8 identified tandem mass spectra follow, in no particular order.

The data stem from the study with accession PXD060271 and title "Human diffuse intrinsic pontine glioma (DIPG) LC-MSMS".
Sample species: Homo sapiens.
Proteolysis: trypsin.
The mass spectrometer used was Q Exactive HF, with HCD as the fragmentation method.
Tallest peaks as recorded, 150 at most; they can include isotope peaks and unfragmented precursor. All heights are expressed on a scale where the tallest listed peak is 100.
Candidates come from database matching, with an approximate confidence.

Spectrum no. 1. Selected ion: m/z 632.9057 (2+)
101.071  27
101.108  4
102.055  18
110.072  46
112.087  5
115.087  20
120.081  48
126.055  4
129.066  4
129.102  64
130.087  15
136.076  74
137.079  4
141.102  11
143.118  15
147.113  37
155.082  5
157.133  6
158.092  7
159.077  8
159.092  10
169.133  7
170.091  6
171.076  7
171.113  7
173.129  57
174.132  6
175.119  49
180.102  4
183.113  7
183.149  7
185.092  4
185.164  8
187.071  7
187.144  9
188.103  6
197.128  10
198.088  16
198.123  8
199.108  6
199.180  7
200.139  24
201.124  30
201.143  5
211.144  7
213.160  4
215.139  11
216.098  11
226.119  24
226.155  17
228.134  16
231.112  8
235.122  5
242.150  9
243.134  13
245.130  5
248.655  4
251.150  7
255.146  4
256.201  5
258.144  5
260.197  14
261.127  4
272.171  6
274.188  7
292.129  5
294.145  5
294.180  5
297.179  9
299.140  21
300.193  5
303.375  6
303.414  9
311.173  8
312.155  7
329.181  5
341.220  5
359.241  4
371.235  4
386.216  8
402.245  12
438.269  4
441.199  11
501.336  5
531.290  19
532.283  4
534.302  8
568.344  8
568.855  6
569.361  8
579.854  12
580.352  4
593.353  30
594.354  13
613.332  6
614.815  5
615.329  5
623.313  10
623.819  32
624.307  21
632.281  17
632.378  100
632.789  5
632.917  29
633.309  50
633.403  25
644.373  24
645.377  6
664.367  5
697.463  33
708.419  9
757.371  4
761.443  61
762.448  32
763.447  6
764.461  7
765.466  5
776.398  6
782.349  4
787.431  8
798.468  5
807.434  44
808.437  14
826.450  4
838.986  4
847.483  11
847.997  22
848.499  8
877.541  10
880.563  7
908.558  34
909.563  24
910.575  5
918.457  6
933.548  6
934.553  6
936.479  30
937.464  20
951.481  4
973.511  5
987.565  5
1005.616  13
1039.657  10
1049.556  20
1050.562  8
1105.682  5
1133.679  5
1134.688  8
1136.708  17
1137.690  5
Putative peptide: KPTLQPVLQLK
Reliability: good, 90%
Not ruled out: nothing close
Calculated mass: 1263.7915 Da | Mass error: +4.3 ppm | Explained intensity: 15% | Source protein: Histone-lysine N-methyltransferase 2B (KMT2B, Q9UMN6)
Annotation: 147.113 y1, 260.197 y2, 501.336 y4, 697.463 y6, 1039.657 y9, 1136.708 y10, 568.855 y10(2+), 226.155 b2, 568.344 b5, 764.461 b7, 877.541 b8, 1005.616 b9, 129.102 y1-H2O, 130.087 y1-NH3, 371.235 y3-NH3, 101.108 a1, 101.071 imm Q, 569.361 y10(2+)+i, 765.466 b7+i

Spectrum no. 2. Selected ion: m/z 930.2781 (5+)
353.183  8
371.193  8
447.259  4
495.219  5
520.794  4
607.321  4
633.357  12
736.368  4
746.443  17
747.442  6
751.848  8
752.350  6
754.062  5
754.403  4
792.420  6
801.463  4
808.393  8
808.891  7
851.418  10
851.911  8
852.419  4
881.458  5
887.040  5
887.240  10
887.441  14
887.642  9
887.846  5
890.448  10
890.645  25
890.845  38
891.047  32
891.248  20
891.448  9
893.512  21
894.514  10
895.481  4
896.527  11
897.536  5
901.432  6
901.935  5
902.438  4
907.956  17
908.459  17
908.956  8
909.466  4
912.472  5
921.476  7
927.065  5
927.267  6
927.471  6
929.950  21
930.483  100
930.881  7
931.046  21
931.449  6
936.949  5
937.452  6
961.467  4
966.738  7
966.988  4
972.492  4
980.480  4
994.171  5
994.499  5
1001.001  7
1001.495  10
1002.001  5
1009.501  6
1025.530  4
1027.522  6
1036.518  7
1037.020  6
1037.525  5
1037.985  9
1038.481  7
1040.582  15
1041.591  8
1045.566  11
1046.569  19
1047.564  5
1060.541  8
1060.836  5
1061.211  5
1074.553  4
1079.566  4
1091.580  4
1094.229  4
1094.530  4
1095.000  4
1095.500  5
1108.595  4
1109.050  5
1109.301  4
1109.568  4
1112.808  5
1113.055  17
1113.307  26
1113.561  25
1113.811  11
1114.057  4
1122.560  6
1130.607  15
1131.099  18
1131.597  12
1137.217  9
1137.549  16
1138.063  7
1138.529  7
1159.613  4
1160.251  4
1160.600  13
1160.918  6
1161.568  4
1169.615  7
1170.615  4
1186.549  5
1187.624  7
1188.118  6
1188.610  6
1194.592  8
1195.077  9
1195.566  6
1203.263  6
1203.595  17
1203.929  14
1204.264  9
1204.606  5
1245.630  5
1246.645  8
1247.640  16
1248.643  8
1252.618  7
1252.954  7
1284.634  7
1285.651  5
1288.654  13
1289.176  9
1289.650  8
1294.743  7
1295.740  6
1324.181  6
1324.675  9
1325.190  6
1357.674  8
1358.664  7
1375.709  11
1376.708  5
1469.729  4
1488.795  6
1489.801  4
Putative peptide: AKPGPQDTVERPFYDLWASDNPLDRPLVGQDEFFLEQTKK
Reliability: good, 90%
Not ruled out: nothing close
Calculated mass: 4646.3082 Da | Mass error: +9.9 ppm | Explained intensity: 37% | Source protein: Ribosome biogenesis protein NOP53 (NOP53, Q9NZM5)
Annotation: 633.357 y5, 746.443 y6, 893.512 y7, 447.259 y7(2+), 1040.582 y8, 520.794 y8(2+), 1169.615 y9, 1284.634 y10, 1469.729 y12, 1025.530 y17(2+), 1130.607 y19(2+), 754.062 y19(3+), 1187.624 y20(2+), 1288.654 y22(2+), 1324.181 y23(2+), 890.448 y38(5+), 851.418 b15(2+), 907.956 b16(2+), 1001.001 b17(2+), 1036.518 b18(2+), 1160.251 b31(3+), 1203.263 b32(3+), 881.458 y15-NH3(2+), 1027.522 b18-H2O(2+), 353.183 LEQ-H2O internal, 371.193 LEQ internal, 495.219 PGPQD internal, 747.442 y6+i, 754.403 y19(3+)+i, 890.645 y38(5+)+i, 890.845 y38(5+)+2i, 891.047 y38(5+)+3i, 894.514 y7+i, 908.459 b16(2+)+i, 908.956 b16(2+)+2i, 1001.495 b17(2+)+i, 1002.001 b17(2+)+2i, 1037.020 b18(2+)+i, 1037.525 b18(2+)+2i, 1041.591 y8+i, 1131.099 y19(2+)+i, 1131.597 y19(2+)+2i, 1170.615 y9+i, 1188.118 y20(2+)+i, 1188.610 y20(2+)+2i, 1203.595 b32(3+)+i, 1203.929 b32(3+)+2i, 1204.264 b32(3+)+3i, 1324.675 y23(2+)+i

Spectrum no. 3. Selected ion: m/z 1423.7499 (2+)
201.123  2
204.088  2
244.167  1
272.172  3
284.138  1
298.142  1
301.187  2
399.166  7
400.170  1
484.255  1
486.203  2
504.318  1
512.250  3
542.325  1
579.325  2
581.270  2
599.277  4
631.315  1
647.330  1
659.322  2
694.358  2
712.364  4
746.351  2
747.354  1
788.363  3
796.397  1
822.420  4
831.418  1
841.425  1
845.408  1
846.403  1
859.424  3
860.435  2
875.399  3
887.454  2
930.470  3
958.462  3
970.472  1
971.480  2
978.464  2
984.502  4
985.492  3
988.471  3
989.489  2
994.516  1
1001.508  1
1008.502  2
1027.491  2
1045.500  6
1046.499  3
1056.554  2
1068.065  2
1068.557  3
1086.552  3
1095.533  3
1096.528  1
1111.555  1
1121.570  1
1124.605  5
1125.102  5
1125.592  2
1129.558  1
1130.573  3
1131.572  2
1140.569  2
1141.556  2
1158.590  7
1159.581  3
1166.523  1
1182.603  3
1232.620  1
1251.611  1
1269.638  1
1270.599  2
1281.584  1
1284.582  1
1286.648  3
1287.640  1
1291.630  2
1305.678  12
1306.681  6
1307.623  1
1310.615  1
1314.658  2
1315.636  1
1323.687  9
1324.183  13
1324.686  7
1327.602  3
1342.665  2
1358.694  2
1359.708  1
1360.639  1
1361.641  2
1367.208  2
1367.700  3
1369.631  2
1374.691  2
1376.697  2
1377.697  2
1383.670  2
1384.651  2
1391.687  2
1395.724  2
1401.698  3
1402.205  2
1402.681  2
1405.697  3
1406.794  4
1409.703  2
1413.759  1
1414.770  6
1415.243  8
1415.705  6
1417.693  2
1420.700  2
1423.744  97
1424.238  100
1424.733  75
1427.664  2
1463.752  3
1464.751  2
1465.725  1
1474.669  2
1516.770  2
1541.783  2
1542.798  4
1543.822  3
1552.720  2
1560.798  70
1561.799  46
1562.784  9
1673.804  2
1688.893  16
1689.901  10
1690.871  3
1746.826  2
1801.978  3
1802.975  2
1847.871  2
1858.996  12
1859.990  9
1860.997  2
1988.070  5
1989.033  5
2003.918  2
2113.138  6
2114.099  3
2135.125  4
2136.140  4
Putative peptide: ISPWDLFEGLKPSAPLSWGWFGTVR
Reliability: firm, 99%
Not ruled out: nothing close
Calculated mass: 2845.4592 Da | Mass error: +9.2 ppm | Explained intensity: 77% | Source protein: Mediator of RNA polymerase II transcription subunit 12 (MED12, Q93074)
Annotation: 579.325 y5, 822.420 y7, 1008.502 y8, 1095.533 y9, 1305.678 y11, 1376.697 y12, 1463.752 y13, 1560.798 y14, 1688.893 y15, 1801.978 y16, 1858.996 y17, 1988.070 y18, 994.516 y18(2+), 2135.125 y19, 1068.065 y19(2+), 1124.605 y20(2+), 1323.687 y23(2+), 1367.208 y24(2+), 201.123 b2, 484.255 b4, 599.277 b5, 712.364 b6, 859.424 b7, 988.471 b8, 1045.500 b9, 1158.590 b10, 1541.783 b14, 1358.694 y12-H2O, 1542.798 y14-H2O, 1314.658 y23-H2O(2+), 581.270 b5-H2O, 694.358 b6-H2O, 841.425 b7-H2O, 970.472 b8-H2O, 1027.491 b9-H2O, 1140.569 b10-H2O, 1269.638 b11-NH3, 1415.243 precursor-NH3(2+), 1423.744 precursor(2+), 284.138 PW internal, 399.166 PWD internal, 512.250 PWDL internal, 659.322 PWDLF internal, 788.363 PWDLFE internal, 400.170 PWD internal+i, 860.435 b7+i, 1046.499 b9+i, 1096.528 y9+i, 1125.102 y20(2+)+i, 1306.681 y11+i, 1324.183 y23(2+)+i, 1324.686 y23(2+)+2i, 1359.708 y12-H2O+i, 1367.700 y24(2+)+i, 1377.697 y12+i, 1424.238 precursor(2+)+i, 1424.733 precursor(2+)+2i, 1464.751 y13+i, 1561.799 y14+i, 1689.901 y15+i, 1802.975 y16+i, 1859.990 y17+i, 1860.997 y17+2i, 2136.140 y19+i

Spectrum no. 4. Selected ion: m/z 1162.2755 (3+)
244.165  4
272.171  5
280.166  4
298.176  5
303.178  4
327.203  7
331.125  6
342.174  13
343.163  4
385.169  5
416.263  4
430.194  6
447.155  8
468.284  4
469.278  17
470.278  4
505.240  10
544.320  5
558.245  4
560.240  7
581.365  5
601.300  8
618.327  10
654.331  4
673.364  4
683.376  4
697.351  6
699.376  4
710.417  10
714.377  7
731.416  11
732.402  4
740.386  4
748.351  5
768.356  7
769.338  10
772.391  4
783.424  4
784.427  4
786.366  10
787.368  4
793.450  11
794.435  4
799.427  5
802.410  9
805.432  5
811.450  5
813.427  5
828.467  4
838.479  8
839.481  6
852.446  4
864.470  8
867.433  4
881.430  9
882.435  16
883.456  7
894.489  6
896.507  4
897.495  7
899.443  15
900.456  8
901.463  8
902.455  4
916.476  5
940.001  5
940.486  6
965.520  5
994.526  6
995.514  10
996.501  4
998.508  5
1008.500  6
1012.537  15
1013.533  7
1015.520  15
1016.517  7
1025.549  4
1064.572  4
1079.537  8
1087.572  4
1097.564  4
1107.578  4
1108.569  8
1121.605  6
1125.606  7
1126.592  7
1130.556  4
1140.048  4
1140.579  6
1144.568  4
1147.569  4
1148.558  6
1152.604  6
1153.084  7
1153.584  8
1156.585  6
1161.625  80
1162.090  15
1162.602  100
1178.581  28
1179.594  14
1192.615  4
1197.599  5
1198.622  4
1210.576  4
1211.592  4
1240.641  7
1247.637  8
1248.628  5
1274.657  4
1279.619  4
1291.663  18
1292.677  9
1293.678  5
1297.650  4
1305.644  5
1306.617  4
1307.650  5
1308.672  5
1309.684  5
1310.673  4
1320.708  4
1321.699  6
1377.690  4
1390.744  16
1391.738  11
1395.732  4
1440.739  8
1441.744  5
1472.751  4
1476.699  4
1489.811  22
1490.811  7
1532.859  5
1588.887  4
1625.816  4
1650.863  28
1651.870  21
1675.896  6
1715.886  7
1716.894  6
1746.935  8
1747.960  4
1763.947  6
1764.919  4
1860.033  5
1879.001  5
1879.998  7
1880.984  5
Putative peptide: NNLYLLPTGETVYFIASVVVLYNVEEQLQR
Reliability: good, 90%
Not ruled out: nothing close
Calculated mass: 3483.8290 Da | Mass error: -7.0 ppm | Explained intensity: 29% | Source protein: Echinoderm microtubule-associated protein-like 1 (EML1, O00423)
Annotation: 303.178 y2, 416.263 y3, 544.320 y4, 673.364 y5, 802.410 y6, 1015.520 y8, 1178.581 y9, 1291.663 y10, 1390.744 y11, 1489.811 y12, 1588.887 y13, 1675.896 y14, 1746.935 y15, 1860.033 y16, 342.174 b3, 505.240 b4, 618.327 b5, 731.416 b6, 828.467 b7, 1625.816 b14, 883.456 y7-H2O, 998.508 y8-NH3, 1274.657 y10-NH3, 1472.751 y12-NH3, 1126.592 y19-NH3(2+), 1320.708 y23-NH3(2+), 601.300 b5-NH3, 714.377 b6-NH3, 811.450 b7-NH3, 1097.564 b10-H2O, 1198.622 b11-H2O, 1879.001 b17-H2O, 1156.585 precursor-NH3(3+), 343.163 NVE internal, 385.169 PTGE internal, 1016.517 y8+i, 1179.594 y9+i, 1292.677 y10+i, 1293.678 y10+2i, 1391.738 y11+i, 1490.811 y12+i, 1879.998 b17-H2O+i

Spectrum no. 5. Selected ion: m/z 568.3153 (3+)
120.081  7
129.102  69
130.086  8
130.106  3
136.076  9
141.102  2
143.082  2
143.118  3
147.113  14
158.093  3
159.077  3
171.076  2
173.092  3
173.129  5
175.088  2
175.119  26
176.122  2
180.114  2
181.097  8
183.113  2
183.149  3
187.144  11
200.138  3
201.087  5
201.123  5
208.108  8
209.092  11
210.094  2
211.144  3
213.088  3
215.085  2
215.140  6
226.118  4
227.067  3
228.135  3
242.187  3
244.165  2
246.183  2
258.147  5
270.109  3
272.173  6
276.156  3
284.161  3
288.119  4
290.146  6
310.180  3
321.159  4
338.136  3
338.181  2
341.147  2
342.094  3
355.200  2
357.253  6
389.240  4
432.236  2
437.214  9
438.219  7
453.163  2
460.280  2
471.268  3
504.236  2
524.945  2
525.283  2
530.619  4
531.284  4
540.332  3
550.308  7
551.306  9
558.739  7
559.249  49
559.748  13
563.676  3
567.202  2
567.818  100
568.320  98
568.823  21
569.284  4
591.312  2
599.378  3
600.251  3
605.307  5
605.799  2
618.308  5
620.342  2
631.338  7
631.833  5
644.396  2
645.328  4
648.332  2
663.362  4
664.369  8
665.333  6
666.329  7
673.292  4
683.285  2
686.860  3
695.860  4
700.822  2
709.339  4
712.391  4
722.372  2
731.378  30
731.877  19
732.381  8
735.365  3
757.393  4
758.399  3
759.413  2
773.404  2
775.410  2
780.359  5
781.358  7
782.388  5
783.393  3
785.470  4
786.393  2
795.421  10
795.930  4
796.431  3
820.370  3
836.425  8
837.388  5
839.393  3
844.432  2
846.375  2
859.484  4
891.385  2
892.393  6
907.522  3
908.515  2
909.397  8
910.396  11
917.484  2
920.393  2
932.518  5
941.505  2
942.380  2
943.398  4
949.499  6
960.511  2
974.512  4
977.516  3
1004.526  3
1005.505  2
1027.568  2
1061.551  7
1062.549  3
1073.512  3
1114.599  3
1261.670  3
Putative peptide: LKAESLSDKLNDLEK
Reliability: firm, 99%
Not ruled out: nothing close
Calculated mass: 1701.9149 Da | Mass error: +5.4 ppm | Explained intensity: 24% | Source protein: Citron Rho-interacting kinase (CIT, O14578)
Annotation: 147.113 y1, 276.156 y2, 389.240 y3, 618.308 y5, 859.484 y7, 974.512 y8, 1061.551 y9, 531.284 y9(2+), 1261.670 y11, 631.338 y11(2+), 695.860 y12(2+), 731.378 y13(2+), 795.421 y14(2+), 530.619 y14(3+), 242.187 b2, 129.102 y1-H2O, 130.086 y1-NH3, 258.147 y2-H2O, 686.860 y12-H2O(2+), 722.372 y13-H2O(2+), 712.391 b7-NH3, 130.106 y1-H2O+i, 731.877 y13(2+)+i, 732.381 y13(2+)+2i, 795.930 y14(2+)+i, 796.431 y14(2+)+2i, 1062.549 y9+i

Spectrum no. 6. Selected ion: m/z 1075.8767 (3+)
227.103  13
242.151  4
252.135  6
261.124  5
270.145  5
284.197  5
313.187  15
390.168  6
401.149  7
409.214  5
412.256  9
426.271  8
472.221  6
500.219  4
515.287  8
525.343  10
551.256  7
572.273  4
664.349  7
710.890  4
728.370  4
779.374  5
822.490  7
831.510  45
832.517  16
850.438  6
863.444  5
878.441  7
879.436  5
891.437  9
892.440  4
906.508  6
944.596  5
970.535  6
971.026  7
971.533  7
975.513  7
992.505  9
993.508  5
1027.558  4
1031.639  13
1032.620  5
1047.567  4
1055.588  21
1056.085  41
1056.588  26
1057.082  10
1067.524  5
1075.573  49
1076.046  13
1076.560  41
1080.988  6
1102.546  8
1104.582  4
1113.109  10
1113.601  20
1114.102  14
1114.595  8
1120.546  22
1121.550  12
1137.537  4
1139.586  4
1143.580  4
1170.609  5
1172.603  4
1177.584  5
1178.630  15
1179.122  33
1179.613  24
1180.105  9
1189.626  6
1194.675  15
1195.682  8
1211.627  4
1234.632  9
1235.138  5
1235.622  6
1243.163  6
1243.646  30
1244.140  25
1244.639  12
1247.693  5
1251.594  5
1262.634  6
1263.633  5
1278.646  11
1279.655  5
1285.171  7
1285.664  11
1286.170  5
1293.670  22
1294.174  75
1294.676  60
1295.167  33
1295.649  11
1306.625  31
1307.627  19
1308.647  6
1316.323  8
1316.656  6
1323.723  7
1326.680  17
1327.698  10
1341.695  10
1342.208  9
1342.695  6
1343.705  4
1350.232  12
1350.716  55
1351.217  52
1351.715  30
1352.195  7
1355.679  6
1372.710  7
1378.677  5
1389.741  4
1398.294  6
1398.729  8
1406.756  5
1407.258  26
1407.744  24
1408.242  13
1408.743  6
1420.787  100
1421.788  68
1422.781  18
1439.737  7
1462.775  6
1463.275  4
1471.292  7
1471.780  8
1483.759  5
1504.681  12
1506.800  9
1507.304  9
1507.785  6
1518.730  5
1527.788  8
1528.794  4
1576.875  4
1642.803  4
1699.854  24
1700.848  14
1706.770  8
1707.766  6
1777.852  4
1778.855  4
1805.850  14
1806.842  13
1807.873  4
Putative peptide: VVTQYHYTQWPDMGVPEYSLPVLTFVR
Reliability: firm, 99%
Not ruled out: nothing close
Calculated mass: 3224.6005 Da | Mass error: +2.4 ppm | Explained intensity: 24% | Source protein: Receptor-type tyrosine-protein phosphatase zeta (PTPRZ1, P23471)
Annotation: 831.510 y7, 944.596 y8, 1031.639 y9, 1323.723 y11, 1420.787 y12, 710.890 y12(2+), 1576.875 y14, 728.370 b6, 891.437 b7, 1120.546 b9, 1306.625 b10, 1706.770 b14, 1805.850 b15, 1102.546 b9-H2O, 863.444 a7, 1777.852 a15, 390.168 PEY internal, 401.149 PDMG internal, 500.219 PDMGV internal, 832.517 y7+i, 892.440 b7+i, 1121.550 b9+i, 1307.627 b10+i, 1421.788 y12+i, 1422.781 y12+2i, 1707.766 b14+i, 1778.855 a15+i, 1806.842 b15+i

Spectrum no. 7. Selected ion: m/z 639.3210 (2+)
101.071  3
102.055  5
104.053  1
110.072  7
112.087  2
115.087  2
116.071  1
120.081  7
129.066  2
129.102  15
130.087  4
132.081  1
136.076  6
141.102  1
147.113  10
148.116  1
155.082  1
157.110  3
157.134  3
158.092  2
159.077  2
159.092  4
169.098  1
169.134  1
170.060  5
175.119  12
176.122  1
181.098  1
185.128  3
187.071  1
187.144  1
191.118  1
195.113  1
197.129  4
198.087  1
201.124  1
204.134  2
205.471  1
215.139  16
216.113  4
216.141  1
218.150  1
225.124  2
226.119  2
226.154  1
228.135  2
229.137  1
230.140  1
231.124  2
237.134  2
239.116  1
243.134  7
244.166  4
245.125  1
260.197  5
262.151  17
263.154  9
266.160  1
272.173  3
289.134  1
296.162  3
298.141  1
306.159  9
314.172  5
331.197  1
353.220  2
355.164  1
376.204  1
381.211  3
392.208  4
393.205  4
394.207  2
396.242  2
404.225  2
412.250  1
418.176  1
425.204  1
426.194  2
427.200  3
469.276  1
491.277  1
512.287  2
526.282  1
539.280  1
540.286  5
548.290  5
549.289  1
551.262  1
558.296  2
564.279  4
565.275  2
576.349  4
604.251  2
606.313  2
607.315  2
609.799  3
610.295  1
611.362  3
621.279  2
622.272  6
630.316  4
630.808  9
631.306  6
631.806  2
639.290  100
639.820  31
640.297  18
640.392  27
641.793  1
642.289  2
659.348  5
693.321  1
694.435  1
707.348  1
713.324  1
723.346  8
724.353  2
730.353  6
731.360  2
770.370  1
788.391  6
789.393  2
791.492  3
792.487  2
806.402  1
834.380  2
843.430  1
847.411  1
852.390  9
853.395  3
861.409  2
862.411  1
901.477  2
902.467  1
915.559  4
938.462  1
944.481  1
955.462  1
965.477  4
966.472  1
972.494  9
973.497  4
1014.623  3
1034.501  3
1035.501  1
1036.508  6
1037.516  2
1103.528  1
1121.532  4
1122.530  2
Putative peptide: RPYPTDLEMR
Reliability: firm, 99%
Not ruled out: nothing close
Calculated mass: 1276.6234 Da | Mass error: +3.2 ppm | Explained intensity: 15% | Source protein: Mediator of RNA polymerase II transcription subunit 4 (MED4, Q9NPJ6)
Annotation: 175.119 y1, 306.159 y2, 548.290 y4, 861.409 y7, 1121.532 y9, 730.353 b6, 843.430 b7, 1103.528 b9, 157.110 y1-H2O, 158.092 y1-NH3, 289.134 y2-NH3, 418.176 y3-NH3, 237.134 b2-NH3, 713.324 b6-NH3, 955.462 b8-NH3, 630.316 precursor-H2O(2+), 630.808 precursor-NH3(2+), 102.055 imm E, 104.053 imm M, 112.087 imm R-NH3, 136.076 imm Y, 176.122 y1+i, 549.289 y4+i, 631.306 precursor-NH3(2+)+i, 631.806 precursor-NH3(2+)+2i, 731.360 b6+i, 862.411 y7+i, 1122.530 y9+i

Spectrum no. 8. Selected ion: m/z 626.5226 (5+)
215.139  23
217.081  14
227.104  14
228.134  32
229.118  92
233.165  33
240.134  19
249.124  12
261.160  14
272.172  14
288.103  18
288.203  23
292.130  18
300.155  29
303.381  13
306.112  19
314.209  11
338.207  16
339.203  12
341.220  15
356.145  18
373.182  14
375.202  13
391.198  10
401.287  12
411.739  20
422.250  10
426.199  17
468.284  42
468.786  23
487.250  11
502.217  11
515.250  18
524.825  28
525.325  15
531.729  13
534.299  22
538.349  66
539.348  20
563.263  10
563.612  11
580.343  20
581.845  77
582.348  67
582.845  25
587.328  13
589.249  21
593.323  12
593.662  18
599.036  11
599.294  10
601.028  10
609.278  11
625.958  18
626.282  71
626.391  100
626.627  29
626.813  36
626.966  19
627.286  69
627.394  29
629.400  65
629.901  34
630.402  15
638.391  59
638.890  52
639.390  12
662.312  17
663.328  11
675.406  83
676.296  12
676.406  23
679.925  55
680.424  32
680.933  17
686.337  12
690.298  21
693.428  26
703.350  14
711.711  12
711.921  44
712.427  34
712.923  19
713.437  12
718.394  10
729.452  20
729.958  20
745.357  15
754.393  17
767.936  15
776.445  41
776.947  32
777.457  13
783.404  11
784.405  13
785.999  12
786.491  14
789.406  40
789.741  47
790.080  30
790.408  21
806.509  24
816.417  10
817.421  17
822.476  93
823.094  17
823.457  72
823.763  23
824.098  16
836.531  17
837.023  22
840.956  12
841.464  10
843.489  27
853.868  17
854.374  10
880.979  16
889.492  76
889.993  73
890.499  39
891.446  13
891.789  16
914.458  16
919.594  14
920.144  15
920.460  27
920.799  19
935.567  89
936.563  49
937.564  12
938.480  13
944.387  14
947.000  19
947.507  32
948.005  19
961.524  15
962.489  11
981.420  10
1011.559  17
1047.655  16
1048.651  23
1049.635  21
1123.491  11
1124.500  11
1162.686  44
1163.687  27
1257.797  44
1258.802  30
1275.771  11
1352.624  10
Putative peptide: VEAASGFTSEEKDPEEFLNILFHHILR
Reliability: firm, 99%
Not ruled out: nothing close
Calculated mass: 3127.5615 Da | Mass error: +4.8 ppm | Explained intensity: 55% | Source protein: Ubiquitin carboxyl-terminal hydrolase CYLD (CYLD, Q9NQC7)
Annotation: 288.203 y2, 401.287 y3, 538.349 y4, 675.406 y5, 338.207 y5(2+), 822.476 y6, 411.739 y6(2+), 935.567 y7, 468.284 y7(2+), 1048.651 y8, 524.825 y8(2+), 1162.686 y9, 581.845 y9(2+), 1275.771 y10, 638.391 y10(2+), 711.921 y11(2+), 776.445 y12(2+), 840.956 y13(2+), 889.492 y14(2+), 593.323 y14(3+), 947.000 y15(2+), 789.406 y19(3+), 823.094 y20(3+), 920.144 y23(3+), 229.118 b2, 300.155 b3, 515.250 b6, 662.312 b7, 676.296 b13(2+), 853.868 b16(2+), 261.160 y4-NH3(2+), 767.936 y12-NH3(2+), 880.979 y14-NH3(2+), 938.480 y15-NH3(2+), 745.357 b8-H2O, 487.250 a6, 217.081 SE internal, 227.104 PE internal, 228.134 LN internal, 249.124 FT internal, 292.130 SGF internal, 341.220 LNI internal, 356.145 PEE internal, 375.202 FLN internal, 502.217 EEKD internal, 468.786 y7(2+)+i, 525.325 y8(2+)+i, 539.348 y4+i, 582.348 y9(2+)+i, 582.845 y9(2+)+2i, 593.662 y14(3+)+i, 638.890 y10(2+)+i, 639.390 y10(2+)+2i, 676.406 y5+i, 712.427 y11(2+)+i, 712.923 y11(2+)+2i, 776.947 y12(2+)+i, 789.741 y19(3+)+i, 790.080 y19(3+)+2i, 790.408 y19(3+)+3i, 841.464 y13(2+)+i, 854.374 b16(2+)+i, 889.993 y14(2+)+i, 890.499 y14(2+)+2i, 936.563 y7+i, 937.564 y7+2i, 947.507 y15(2+)+i, 948.005 y15(2+)+2i, 1163.687 y9+i